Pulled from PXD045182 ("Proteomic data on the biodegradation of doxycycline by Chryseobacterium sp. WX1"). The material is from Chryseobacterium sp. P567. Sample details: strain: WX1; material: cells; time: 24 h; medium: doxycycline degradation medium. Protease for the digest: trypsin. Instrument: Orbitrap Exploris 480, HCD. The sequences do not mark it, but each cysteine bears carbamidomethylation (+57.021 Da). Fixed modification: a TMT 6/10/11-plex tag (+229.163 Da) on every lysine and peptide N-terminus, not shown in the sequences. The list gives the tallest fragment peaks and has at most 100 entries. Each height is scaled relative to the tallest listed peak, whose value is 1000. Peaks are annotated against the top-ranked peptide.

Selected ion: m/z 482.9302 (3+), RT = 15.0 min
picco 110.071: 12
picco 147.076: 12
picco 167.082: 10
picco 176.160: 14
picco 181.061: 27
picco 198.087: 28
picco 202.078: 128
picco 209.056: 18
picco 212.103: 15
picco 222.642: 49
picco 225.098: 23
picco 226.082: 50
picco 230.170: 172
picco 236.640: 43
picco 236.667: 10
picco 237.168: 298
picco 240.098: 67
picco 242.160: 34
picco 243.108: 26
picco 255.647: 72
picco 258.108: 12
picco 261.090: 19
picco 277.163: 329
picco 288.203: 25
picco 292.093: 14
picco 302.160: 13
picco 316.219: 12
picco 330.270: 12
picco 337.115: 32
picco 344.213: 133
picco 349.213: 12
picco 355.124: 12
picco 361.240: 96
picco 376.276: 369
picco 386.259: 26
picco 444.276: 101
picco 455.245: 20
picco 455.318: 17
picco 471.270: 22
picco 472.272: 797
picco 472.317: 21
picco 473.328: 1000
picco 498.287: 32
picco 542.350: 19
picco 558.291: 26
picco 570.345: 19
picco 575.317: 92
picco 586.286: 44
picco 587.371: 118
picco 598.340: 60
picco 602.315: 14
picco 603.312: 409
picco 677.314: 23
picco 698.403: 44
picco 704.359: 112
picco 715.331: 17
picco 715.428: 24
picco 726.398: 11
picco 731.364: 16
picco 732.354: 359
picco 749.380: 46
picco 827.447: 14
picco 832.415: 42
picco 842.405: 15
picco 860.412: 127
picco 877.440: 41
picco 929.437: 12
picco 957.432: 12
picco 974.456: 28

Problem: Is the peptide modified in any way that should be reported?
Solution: No reportable modification.

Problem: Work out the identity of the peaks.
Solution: 473.328 y2 | 472.272 b2 | 603.312 b3 | 376.276 y1 | 732.354 b4 | 237.168 y2^2 | 230.170 tag ion | 344.213 b1 | 860.412 b5 | 587.371 y3 | 704.359 a4 | 444.276 a2 | 575.317 a3 | 240.098 EQ-H2O internal | 698.403 y4-NH3 | 586.286 b3-NH3 | 832.415 a5 | 974.456 b6 | 243.108 QN internal | 715.428 y4 | 455.245 b2-NH3 | 261.090 ME internal | 570.345 y3-NH3 | 455.318 y2-H2O | 715.331 b4-NH3 | 212.103 NP internal | 842.405 b5-H2O | 827.447 y5-NH3 | 957.432 b6-NH3 | 258.108 EQ internal | 316.219 a1

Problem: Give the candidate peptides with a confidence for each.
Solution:
1) NQMEQNPK 99%

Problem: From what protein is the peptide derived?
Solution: ABC transporter permease (EU348_20240, A0A411DSS9, Chryseobacterium indologenes), residues 333 to 340.

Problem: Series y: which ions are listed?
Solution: y1, y2, y3 and y4.

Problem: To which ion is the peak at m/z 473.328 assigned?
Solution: m/z 473.328, ion y2, the last 2 residues (PK), charge 1+.